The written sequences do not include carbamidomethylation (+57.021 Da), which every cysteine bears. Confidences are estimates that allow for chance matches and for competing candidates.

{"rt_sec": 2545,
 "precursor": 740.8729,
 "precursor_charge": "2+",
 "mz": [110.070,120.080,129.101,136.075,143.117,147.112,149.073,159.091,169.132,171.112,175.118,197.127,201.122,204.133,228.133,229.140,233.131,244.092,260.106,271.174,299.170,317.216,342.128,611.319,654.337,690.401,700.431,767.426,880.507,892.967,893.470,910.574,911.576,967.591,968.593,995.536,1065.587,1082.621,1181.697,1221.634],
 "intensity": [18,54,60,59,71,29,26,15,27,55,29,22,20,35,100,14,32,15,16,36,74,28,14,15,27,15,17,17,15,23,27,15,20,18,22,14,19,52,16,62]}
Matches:
1. MQPEDILGWHVR [almost certain]
PTMs: none
Mass error: +1.3 ppm
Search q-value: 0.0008
Observed mass: 1479.731 Da
Residues the ladder does not order: M1-Q2, P3-E4, G8-V11
Peak assignments: 175.118 y1, 654.337 y5, 767.426 y6, 880.507 y7, 995.536 y8, 1221.634 y10, 611.319 y10^2, 260.106 b2, 110.070 H immonium, 159.091 W immonium
Probably co-isolated: AVGAVNGPIAQAILGK/2 at m/z 739.94, with 147.112 y1, 171.112 b2, 204.133 y2, 228.133 b3, 299.170 b4, 317.216 y3, 700.431 y7, 967.591 y10

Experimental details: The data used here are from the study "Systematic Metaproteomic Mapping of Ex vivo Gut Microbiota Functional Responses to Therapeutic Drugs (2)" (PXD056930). Sample details: organism: human gut metagenome; material: feces (ex vivo cultured gut microbiota). Enzymatic digestion was performed using trypsin. For these measurements the instrument was Orbitrap Exploris 480 and fragmentation was done by HCD.